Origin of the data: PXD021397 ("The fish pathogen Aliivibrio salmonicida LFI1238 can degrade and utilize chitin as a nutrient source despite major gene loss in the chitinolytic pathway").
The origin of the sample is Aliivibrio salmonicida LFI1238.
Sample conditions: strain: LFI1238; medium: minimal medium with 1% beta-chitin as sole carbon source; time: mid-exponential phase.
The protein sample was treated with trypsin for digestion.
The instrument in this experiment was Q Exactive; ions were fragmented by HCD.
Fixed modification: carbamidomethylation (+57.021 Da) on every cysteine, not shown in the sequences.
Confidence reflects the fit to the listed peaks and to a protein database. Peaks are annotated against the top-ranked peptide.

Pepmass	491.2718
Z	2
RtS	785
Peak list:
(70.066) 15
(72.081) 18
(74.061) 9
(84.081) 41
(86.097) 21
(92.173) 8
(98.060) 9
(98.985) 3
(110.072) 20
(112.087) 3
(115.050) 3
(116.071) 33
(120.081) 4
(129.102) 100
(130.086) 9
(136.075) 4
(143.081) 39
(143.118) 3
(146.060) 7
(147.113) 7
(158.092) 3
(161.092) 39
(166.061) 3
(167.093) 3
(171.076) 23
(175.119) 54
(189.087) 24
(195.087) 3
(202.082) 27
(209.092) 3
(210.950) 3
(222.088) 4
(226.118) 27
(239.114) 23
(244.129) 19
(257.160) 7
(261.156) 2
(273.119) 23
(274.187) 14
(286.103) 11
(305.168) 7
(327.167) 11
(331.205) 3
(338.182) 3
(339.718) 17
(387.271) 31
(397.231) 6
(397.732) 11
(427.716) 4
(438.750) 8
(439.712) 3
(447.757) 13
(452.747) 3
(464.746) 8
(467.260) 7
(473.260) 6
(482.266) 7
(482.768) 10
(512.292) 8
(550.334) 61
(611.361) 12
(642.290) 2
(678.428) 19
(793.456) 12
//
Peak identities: 175.119 = y1; 274.187 = y2; 387.271 = y3; 550.334 = y4; 678.428 = y5; 339.718 = y5++; 793.456 = y6; 397.231 = y6++; 447.757 = y7++; 189.087 = b2; 158.092 = y1-NH3; 257.160 = y2-NH3; 331.205 = y5-NH3++; 438.750 = y7-H2O++; 171.076 = b2-H2O; 286.103 = b3-H2O; 161.092 = a2; 482.266 = parent-H2O++; 244.129 = internal-DK; 72.081 = imm. V; 74.061 = imm. T; 84.081 = imm. K-NH3; 86.097 = imm. L/I; 112.087 = imm. R-NH3; 136.075 = imm. Y
Best match: STDKYIVR, very high
Bonds covered: 7 of 7; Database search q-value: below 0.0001; Organism: Aliivibrio salmonicida; Neutral mass: 980.529 Da